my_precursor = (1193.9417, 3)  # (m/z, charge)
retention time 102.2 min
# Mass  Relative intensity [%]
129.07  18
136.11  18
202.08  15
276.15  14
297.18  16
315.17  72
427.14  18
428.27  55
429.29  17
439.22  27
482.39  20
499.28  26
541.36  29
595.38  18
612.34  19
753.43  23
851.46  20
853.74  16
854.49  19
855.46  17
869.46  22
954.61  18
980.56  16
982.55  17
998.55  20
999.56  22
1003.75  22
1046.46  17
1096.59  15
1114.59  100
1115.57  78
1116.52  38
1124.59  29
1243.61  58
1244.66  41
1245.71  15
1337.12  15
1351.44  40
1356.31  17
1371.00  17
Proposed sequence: NSLLIAPMPTASTAQILGNNESIEPYTSNIYTR
Confidence in the match: 0.90
Could also be: none
Monoisotopic mass: 3578.7927 Da; Precursor error: +3.0 ppm; Intensity explained: 62%; Backbone bonds with an ion: 12 of 32; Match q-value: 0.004
Peak identities:
1114.59	y9
1115.57	y9 M+1
315.17	b3
1243.61	y10
428.27	b4
1244.66	y10 M+1
541.36	b5
439.22	y3
753.43	y6
999.56	y8-H2O
854.49	y7
612.34	b6
136.11	Imm-Y
595.38	b6-NH3
1371.00	y25++
429.29	b4 M+1
297.18	b3-H2O
1096.59	y9-H2O
202.08	b2
276.15	y2

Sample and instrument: The sample derives from Mus musculus. The sample: strain: TX1072 female embryonic stem cell line or derived clone; material: embryonic stem cell nuclear extract; extract: anti-FLAG immunoprecipitation, on-bead digest. Protease for the digest: trypsin. Spectra were acquired by HCD fragmentation; the instrument was Orbitrap Fusion. MS2 resolution: low (0.5 m/z tolerance).